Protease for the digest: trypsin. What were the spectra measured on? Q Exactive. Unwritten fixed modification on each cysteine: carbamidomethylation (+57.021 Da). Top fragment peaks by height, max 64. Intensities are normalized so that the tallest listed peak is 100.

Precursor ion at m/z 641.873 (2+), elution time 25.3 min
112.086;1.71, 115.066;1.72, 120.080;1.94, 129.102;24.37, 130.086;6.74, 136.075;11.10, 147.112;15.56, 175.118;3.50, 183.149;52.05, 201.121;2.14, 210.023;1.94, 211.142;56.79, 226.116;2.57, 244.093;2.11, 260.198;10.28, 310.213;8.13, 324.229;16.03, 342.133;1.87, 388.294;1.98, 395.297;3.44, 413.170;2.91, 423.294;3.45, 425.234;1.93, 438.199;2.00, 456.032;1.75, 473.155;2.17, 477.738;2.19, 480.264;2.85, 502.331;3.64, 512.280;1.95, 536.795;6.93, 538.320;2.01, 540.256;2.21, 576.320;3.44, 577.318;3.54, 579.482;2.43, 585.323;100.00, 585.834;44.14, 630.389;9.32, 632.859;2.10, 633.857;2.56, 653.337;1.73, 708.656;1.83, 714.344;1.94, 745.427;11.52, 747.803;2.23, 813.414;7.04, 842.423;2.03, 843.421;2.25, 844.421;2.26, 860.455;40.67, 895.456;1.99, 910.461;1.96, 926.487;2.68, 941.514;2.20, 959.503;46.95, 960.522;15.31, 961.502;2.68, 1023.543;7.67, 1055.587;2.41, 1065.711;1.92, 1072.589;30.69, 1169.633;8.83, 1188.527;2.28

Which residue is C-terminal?
That is lysine (K).

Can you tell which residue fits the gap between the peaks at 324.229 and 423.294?
Gap 99.065: valine (V), residue mass 99.068.

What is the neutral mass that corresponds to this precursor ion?
The value is 1281.731 Da, the product of (m/z − 1.00728) and 2.

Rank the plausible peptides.
1. LPLVDDQNKLK: 99%

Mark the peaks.
129.102 -> y1-H2O, 130.086 -> y1-NH3, 147.112 -> y1, 183.149 -> a2, 211.142 -> b2, 244.093 -> int. DQ, 260.198 -> y2, 310.213 -> int. PLV, 324.229 -> b3, 388.294 -> y3, 395.297 -> a4, 423.294 -> b4, 425.234 -> int. PLVD, 480.264 -> y8²⁺, 502.331 -> y4, 512.280 -> b9²⁺, 536.795 -> y9²⁺, 538.320 -> b5, 576.320 -> y10-H2O²⁺, 585.323 -> y10²⁺, 630.389 -> y5, 632.859 -> precursor-H2O²⁺, 653.337 -> b6, 745.427 -> y6, 842.423 -> y7-H2O, 843.421 -> y7-NH3, 844.421 -> y7-NH3+i, 860.455 -> y7, 895.456 -> b8, 941.514 -> y8-H2O, 959.503 -> y8, 1023.543 -> b9, 1055.587 -> y9-NH3, 1072.589 -> y9, 1169.633 -> y10

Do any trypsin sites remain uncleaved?
1; cleavage was missed after K9.

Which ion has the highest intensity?
Assignment for m/z 585.323: y10²⁺, i.e. the last 10 residues (PLVDDQNKLK), charge 2+.